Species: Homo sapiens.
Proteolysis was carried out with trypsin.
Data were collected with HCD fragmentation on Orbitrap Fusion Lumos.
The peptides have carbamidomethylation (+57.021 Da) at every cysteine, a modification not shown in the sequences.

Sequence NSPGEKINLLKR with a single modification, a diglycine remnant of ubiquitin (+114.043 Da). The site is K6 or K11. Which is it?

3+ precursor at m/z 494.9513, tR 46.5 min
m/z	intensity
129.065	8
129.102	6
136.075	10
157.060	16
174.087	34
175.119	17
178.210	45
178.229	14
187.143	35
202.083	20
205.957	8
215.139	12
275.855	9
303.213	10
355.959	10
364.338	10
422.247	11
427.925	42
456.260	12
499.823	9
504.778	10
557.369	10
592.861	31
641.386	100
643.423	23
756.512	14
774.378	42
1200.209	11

Looking at y2 at 303.213 and y6 at 756.512, the match is with K6, not with K11. Assigned site K6: NSPGEK[GG]INLLKR.

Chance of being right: 99%
Fragment matches:
174.087 → a2
175.119 → y1
202.083 → b2
303.213 → y2
427.925 → y10 3+
499.823 → y7 2+
592.861 → y9 2+
641.386 → y10 2+
643.423 → y5
756.512 → y6